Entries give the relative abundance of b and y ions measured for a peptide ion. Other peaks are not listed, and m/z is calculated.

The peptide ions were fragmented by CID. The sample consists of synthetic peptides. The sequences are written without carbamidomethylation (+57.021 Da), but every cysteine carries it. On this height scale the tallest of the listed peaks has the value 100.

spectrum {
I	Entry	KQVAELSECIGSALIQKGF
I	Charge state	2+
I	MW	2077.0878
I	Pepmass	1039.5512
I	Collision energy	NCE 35
351.2027  22 y3; 356.2292  5 b3; 427.2664  8 b4; 460.7636  16 y9++; 479.2613  22 y4; 523.2527  2 b9++; 556.3090  14 b5; 592.3453  22 y5; 651.8215  5 b12++; 669.3930  37 b6;
687.3401  7 b13++; 705.4294  23 y6; 743.8821  8 b14++; 756.4250  14 b7; 776.4665  13 y7; 800.4242  9 b15++; 826.4216  3 y15++; 863.4985  15 y8; 864.4535  14 b16++; 885.4677  30 b8;
911.4744  4 y17++; 920.5200  69 y9; 928.5009  10 b17++; 957.0117  40 b18++; 975.5037  11 y18++; 1045.4983  7 b9; 1158.5823  65 b10; 1193.6348  36 y11; 1215.6038  18 b11; 1302.6359  17 b12;
1322.6772  24 y12; 1373.6730  33 b13; 1409.7094  63 y13; 1486.7570  56 b14; 1522.7933  35 y14; 1599.8411  100 b15; 1651.8359  14 y15; 1722.8730  18 y16; 1727.8997  34 b16; 1821.9415  13 y17;
1950.0001  1 y18
}

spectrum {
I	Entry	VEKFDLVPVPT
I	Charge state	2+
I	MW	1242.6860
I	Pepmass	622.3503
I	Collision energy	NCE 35
217.1183  52 y2; 229.1183  2 b2; 316.1867  2 y3; 357.2133  1 b3; 413.2395  43 y4; 464.7606  2 b8++; 504.2816  2 b4; 508.2948  3 y9++; 512.3079  24 y5; 514.2947  4 b9++;
562.8212  11 b10++; 572.8160  8 y10++; 732.3926  24 b6; 740.4189  2 y7; 831.4611  100 b7; 887.4873  4 y8; 928.5139  2 b8; 1015.5823  7 y9; 1027.5823  90 b9
}

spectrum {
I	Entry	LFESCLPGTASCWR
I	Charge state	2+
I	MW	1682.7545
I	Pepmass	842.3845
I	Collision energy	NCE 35
361.1983  3 y2; 390.2024  2 b3; 521.2289  3 y3; 608.2609  10 y4; 637.2650  4 b5; 679.2980  8 y5; 712.3083  2 y12++; 750.3491  21 b6; 780.3458  3 y6; 785.8425  1 y13++;
934.4200  100 y8; 1005.4710  3 b9; 1047.5040  12 y9; 1076.5081  4 b10; 1163.5402  1 b11; 1207.5347  4 y10; 1294.5667  6 y11; 1423.6093  2 y12; 1509.6501  1 b13
}

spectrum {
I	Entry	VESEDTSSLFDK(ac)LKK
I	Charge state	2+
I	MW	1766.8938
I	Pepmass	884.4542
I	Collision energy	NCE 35
275.2078  2 y2; 316.1503  1 b3; 388.2918  4 y3; 445.1929  2 b4; 510.8080  1 y8++; 558.3973  32 y4; 560.2198  6 b5; 604.8479  9 y10++; 661.2675  4 b6; 662.3614  11 y11++;
673.4243  19 y5; 726.8827  10 y12++; 748.2996  4 b7; 770.3987  100 y13++; 811.4014  10 b14++; 820.4927  52 y6; 835.3316  17 b8; 933.5768  19 y7; 948.4156  4 b9; 1020.6088  33 y8;
1095.4840  3 b10; 1107.6409  35 y9; 1208.6885  40 y10; 1210.5110  9 b11; 1323.7155  19 y11; 1380.6166  3 b12; 1452.7581  4 y12; 1493.7006  4 b13; 1539.7900  12 y13; 1621.7955  4 b14
}

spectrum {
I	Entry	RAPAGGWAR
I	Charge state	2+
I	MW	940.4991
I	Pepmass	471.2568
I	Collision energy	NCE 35
175.1190  48 y1; 198.6213  1 b4++; 227.1321  3 b5++; 228.1455  19 b2; 245.1321  4 y4++; 246.1561  5 y2; 255.6428  3 b6++; 273.6428  2 y5++; 309.1613  2 y6++; 325.1983  11 b3;
348.6824  13 b7++; 357.6877  32 y7++; 384.2010  10 b8++; 393.2063  11 y8++; 396.2354  13 b4; 432.2354  13 y3; 453.2568  66 b5; 489.2568  6 y4; 510.2783  23 b6; 546.2783  20 y5;
617.3154  15 y6; 696.3576  51 b7; 714.3682  100 y7; 767.3947  72 b8; 785.4053  87 y8
}

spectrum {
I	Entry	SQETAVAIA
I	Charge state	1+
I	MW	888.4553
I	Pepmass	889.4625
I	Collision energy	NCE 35
517.2253  2 b5; 616.2937  11 b6; 687.3308  24 b7; 800.4149  100 b8
}

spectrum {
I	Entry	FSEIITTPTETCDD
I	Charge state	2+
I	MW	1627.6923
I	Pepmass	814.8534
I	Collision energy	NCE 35
364.1503  2 b3; 409.1024  2 y3; 477.2344  7 b4; 510.1501  7 y4; 590.3184  13 b5; 639.1926  5 y5; 691.3661  30 b6; 740.2404  6 y6; 792.4138  66 b7; 837.2931  100 y7;
889.4666  1 b8; 938.3408  55 y8; 990.5142  1 b9; 1039.3884  33 y9; 1119.5569  9 b10; 1152.4725  13 y10; 1220.6045  2 b11; 1265.5565  2 y11; 1380.6351  2 b12
}